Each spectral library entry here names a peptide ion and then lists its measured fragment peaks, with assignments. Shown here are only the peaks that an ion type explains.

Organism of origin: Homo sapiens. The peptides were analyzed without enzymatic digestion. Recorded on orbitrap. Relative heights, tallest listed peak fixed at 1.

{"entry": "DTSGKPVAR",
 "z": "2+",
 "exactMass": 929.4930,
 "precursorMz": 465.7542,
 "peaks": [[70.066, 0.10, "immonium P"], [72.082, 0.05, "immonium V"], [74.061, 0.16, "immonium T"], [84.082, 0.13, "immonium K-17"], [88.040, 0.03, "a1"], [112.088, 0.03, "immonium R-17"], [171.114, 0.04, "VA internal"], [175.120, 0.17, "y1"], [186.124, 0.22, "GK internal"], [189.087, 0.24, "a2"], [197.129, 0.02, "PV internal"], [199.072, 0.13, "b2-18"], [217.082, 0.12, "b2"], [268.167, 0.02, "PVA internal"], [273.156, 0.05, "SGK internal"], [285.689, 0.02, "y5^2"], [286.103, 0.08, "b3-18"], [314.200, 0.02, "y6^2"], [343.129, 0.02, "b4-18"], [345.225, 0.02, "y3"], [399.238, 0.02, "y8-18^2"], [425.256, 0.03, "y4-17"], [442.278, 1.00, "y4"], [570.373, 0.06, "y5"], [627.393, 0.27, "y6"], [714.429, 0.81, "y7"], [815.472, 0.33, "y8"]]}
Estimated probability: 0.99

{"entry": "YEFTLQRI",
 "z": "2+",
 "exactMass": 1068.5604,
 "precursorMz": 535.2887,
 "peaks": [[74.061, 0.02, "immonium T"], [84.045, 0.03, "immonium E-18"], [86.097, 0.40, "immonium L/I"], [102.056, 0.03, "immonium E"], [120.081, 0.14, "immonium F"], [132.102, 0.03, "y1"], [136.076, 0.88, "immonium Y"], [215.140, 0.12, "TL internal"], [221.129, 0.03, "FT-28 internal"], [249.124, 0.04, "FT internal"], [265.119, 0.58, "a2"], [288.203, 0.04, "y2"], [293.114, 0.35, "b2"], [343.199, 0.01, "TLQ internal"], [399.234, 0.02, "y3-17"], [416.262, 0.13, "y3"], [529.347, 0.21, "y4"], [630.396, 0.38, "y5"], [777.463, 1.00, "y6"], [888.488, 0.04, "y7-18"], [906.505, 0.23, "y7"]]}
Estimated probability: 0.99

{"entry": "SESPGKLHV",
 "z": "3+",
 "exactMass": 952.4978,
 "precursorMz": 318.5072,
 "peaks": [[70.066, 0.23, "immonium P"], [72.082, 0.21, "immonium V"], [84.046, 0.02, "immonium E-18"], [84.082, 0.03, "immonium K-17"], [86.097, 0.06, "immonium L/I"], [102.056, 0.05, "immonium E"], [110.072, 0.08, "immonium H"], [118.087, 0.09, "y1"], [155.082, 0.02, "PG internal"], [157.098, 0.12, "SP-28 internal"], [185.093, 0.04, "SP internal"], [186.125, 0.02, "GK internal"], [189.087, 0.36, "a2"], [199.072, 0.06, "b2-18"], [217.082, 0.13, "b2"], [251.150, 0.04, "LH internal"], [255.146, 0.13, "y2"], [283.177, 0.04, "PGK internal"], [312.503, 0.02, "p-18^3"], [360.213, 0.03, "y7-18^2"], [368.231, 0.06, "y3"], [396.261, 0.02, "PGKL internal"], [436.268, 0.10, "GKLH internal"], [496.322, 0.02, "y4"], [533.322, 0.27, "PGKLH internal"], [553.347, 0.22, "y5"], [650.400, 1.00, "y6"], [737.432, 0.27, "y7"], [848.466, 0.12, "y8-18"]]}
Estimated probability: 0.99